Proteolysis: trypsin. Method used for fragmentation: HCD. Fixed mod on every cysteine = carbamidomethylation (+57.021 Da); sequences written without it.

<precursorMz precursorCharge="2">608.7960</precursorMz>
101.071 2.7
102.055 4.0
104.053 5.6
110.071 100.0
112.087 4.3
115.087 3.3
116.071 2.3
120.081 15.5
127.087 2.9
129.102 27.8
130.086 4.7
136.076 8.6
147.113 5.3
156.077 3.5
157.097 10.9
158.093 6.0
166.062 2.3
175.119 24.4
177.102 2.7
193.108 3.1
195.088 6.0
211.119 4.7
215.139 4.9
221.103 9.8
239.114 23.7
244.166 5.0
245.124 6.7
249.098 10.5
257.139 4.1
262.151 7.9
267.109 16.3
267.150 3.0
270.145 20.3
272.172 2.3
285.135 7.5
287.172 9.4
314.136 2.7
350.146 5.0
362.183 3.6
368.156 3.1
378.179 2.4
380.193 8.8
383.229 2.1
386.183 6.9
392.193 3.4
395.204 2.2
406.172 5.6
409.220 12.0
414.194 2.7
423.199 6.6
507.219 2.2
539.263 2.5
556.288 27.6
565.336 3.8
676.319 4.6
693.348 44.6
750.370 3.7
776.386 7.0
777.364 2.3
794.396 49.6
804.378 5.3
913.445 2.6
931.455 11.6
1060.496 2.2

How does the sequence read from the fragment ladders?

Precursor: m/z 608.7960; charge: 2+; neutral mass: 1215.577 Da.

y ions read from the C-terminal end; the starting point is water plus a proton (19.018):
y1 175.119: +156.101 = R
y2 262.151: +87.032 = S
y3 409.220: +147.069 = F
y4 556.288: +147.068 = F
y5 693.348: +137.060 = H
y6 794.396: +101.048 = T
y7 931.455: +137.059 = H
y8 1060.496: +129.041 = E
What remains between the final y ion and the whole peptide (MH+)? 156.09 = possibly R, or G + V

b series, read from the N-terminus, starting from a proton (1.007):
b 157.097: +156.090 = possibly R, or G + V
b 423.199: +266.102 = possibly E + H

Combined: [gap 156.090]EHTHFFSR. These steps give only the mass of each gap.

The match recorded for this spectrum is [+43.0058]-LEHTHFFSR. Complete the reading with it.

[+43.0058]-L weighs 156.090, for the gap of 156.090.
Calculated mass 1215.579 Da; observed 1215.577 Da.

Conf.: 0.99
Ions assigned: 175.119 y1; 262.151 y2; 409.220 y3; 556.288 y4; 693.348 y5; 794.396 y6; 931.455 y7; 1060.496 y8; 157.097 b1; 423.199 b3; 158.093 y1-NH3; 245.124 y2-NH3; 392.193 y3-NH3; 539.263 y4-NH3; 676.319 y5-NH3; 776.386 y6-H2O; 777.364 y6-NH3; 913.445 y7-H2O; 129.102 a1; 395.204 a3; 211.119 internal HT-CO; 221.103 internal HT-H2O; 239.114 internal HT; 249.098 internal EH-H2O; 257.139 internal HF-CO; 267.109 internal EH; 285.135 internal HF; 350.146 internal EHT-H2O; 368.156 internal EHT; 386.183 internal THF; 102.055 imm E; 110.071 imm H; 112.087 imm R-NH3; 120.081 imm F